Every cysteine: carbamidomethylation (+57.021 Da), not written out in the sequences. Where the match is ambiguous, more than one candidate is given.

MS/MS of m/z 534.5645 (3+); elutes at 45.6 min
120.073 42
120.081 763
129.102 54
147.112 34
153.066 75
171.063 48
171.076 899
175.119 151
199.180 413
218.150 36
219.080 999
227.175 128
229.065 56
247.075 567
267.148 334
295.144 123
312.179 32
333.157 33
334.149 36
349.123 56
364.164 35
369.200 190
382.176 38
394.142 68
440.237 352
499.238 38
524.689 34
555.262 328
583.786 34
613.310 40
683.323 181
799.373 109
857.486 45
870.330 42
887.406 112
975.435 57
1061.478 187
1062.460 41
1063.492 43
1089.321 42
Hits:
1. DMFFSSGFQDAGHR [99%]
Calculated mass: 1600.6729 Da; Mass error: -0.8 ppm; Intensity explained: 66%; Backbone bonds with an ion: 10 of 13; Protein: Mitogen-activated protein kinase kinase kinase 6 (MAP3K6, O95382); Protein positions: 362-375; Measured neutral mass: 1600.672 Da
Peaks accounted for:
m/z 120.081: immonium F
m/z 175.119: y1
m/z 219.080: a2
m/z 229.065: b2-H2O
m/z 247.075: b2
m/z 267.148: internal-FF-CO
m/z 295.144: internal-FF
m/z 312.179: y2
m/z 333.157: y6-H2O++
m/z 364.164: internal-FFS-H2O
m/z 369.200: y3
m/z 382.176: internal-FFS
m/z 394.142: b3
m/z 440.237: y4
m/z 555.262: y5
m/z 683.323: y6
m/z 887.406: y8
m/z 1061.478: y10

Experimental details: This one is from Homo sapiens. For digestion, trypsin was used. The method of fragmentation was HCD.